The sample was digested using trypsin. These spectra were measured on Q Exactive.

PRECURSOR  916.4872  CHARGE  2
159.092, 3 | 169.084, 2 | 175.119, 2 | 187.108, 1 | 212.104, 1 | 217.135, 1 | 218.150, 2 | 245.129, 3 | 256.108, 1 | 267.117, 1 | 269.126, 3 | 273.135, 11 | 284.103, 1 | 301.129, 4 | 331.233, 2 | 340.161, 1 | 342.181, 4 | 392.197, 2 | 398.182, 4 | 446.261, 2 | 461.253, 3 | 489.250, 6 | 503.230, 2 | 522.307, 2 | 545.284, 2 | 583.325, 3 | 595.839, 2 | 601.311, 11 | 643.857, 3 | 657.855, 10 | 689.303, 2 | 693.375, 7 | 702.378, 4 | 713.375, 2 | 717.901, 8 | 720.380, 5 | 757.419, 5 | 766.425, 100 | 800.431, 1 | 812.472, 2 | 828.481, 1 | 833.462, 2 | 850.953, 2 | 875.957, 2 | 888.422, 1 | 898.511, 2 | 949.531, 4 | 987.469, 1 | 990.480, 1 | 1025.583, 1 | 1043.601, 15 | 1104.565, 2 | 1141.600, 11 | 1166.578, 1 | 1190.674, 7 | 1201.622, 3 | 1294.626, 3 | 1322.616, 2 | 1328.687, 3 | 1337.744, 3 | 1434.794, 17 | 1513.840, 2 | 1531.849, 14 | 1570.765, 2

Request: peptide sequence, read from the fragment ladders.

Taking the precursor at m/z 916.4872 with its charge of 2+, we get a neutral mass of 1830.960 Da.

Reading from the C-terminal end, the y series starts at water plus a proton (19.018):
y2 218.150: +199.132 = tentatively A + K, order unknown
y3 331.233: +113.083 = L/I
y4 446.261: +115.028 = D
y5 583.325: +137.064 = H
y6 720.380: +137.055 = H
y7 833.462: +113.082 = L/I
y9 1043.601: +210.139 = tentatively L/I + P, order unknown
y10 1190.674: +147.073 = F
y11 1337.744: +147.070 = F
y12 1434.794: +97.050 = P
y13 1531.849: +97.055 = P
Between the last y ion and the whole peptide (MH+): 300.12 = tentatively H + Y, or N + W, order unknown

b ladder as read from the N-terminus, with a proton (1.007) as the base:
b2 301.129: +300.122 = tentatively H + Y, or N + W, order unknown
b3 398.182: +97.053 = P

From these steps alone: [300.122]PPFF[210.139]LHHDL[199.132]. L is written for L/I.

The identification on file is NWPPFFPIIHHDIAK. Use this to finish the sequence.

300.122: NW, 300.122 by calculation
210.139: PI, 210.137 by calculation
199.132: AK, 199.132 by calculation
Its calculated mass is 1830.957 Da, and the precursor gives 1830.960.

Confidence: very high, 99%
Fragment annotation: 159.09 (imm(W)) | 217.14 (PF-CO internal) | 218.15 (y2) | 245.13 (PF internal) | 273.14 (a2) | 284.10 (b2-NH3) | 301.13 (b2) | 331.23 (y3) | 342.18 (PPF internal) | 392.20 (PFF internal) | 398.18 (b3) | 446.26 (y4) | 489.25 (PPFF internal) | 522.31 (y9++) | 583.33 (y5) | 595.84 (y10++) | 702.38 (y6-H2O) | 713.38 (PIIHHD internal) | 717.90 (y12++) | 720.38 (y6) | 757.42 (y13-H2O++) | 766.43 (y13++) | 833.46 (y7) | 850.95 (y14-NH3++) | 1025.58 (y9-H2O) | 1043.60 (y9) | 1190.67 (y10) | 1337.74 (y11) | 1434.79 (y12) | 1513.84 (y13-H2O) | 1531.85 (y13)